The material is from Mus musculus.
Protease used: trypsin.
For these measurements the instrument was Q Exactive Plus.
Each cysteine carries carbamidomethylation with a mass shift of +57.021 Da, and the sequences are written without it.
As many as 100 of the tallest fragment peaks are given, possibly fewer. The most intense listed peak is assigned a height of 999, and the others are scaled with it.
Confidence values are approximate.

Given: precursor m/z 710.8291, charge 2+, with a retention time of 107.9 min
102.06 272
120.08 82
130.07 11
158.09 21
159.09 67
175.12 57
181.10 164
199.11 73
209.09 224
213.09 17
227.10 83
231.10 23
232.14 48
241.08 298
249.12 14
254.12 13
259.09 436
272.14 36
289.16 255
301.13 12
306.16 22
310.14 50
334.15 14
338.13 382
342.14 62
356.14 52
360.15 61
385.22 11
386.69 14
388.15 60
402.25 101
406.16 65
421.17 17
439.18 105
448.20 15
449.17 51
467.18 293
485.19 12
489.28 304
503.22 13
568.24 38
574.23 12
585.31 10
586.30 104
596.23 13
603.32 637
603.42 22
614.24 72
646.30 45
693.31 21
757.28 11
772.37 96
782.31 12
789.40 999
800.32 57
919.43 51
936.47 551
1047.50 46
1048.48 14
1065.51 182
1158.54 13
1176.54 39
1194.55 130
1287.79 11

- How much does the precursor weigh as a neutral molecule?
  Taking the proton mass 1.00728 off the m/z and then multiplying by 2 gives 1419.644 Da.

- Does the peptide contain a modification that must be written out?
  No, none.

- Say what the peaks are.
  175.12	y1 +R
232.14	y2 +G
289.16	y3 +G
402.25	y4 +L
489.28	y5 +S
603.32	y6 +N
789.40	y7 +W
936.47	y8 +F
1065.51	y9 +E
1194.55	y10 +E
646.30	y11^2+ +P
227.10	b2 +EP
356.14	b3 +E
158.09	y1-NH3
272.14	y3-NH3
385.22	y4-NH3
585.31	y6-H2O
586.30	y6-NH3
772.37	y7-NH3
386.69	y7-NH3^2+
919.43	y8-NH3
1047.50	y9-H2O
1048.48	y9-NH3
1176.54	y10-H2O
209.09	b2-H2O
338.13	b3-H2O
467.18	b4-H2O
614.24	b5-H2O
800.32	b6-H2O
102.06	a1
199.11	a2
231.10	int(EE-CO)
241.08	int(EE-H2O)
259.09	int(EE)
301.13	int(WN)
306.16	int(FW-CO)
334.15	int(FW)
388.15	int(EEF-H2O)
406.16	int(EEF)
448.20	int(FWN)
503.22	int(PEEF)
120.08	F immonium
159.09	W immonium

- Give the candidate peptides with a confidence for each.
  EPEEFWNSLGGR, 99%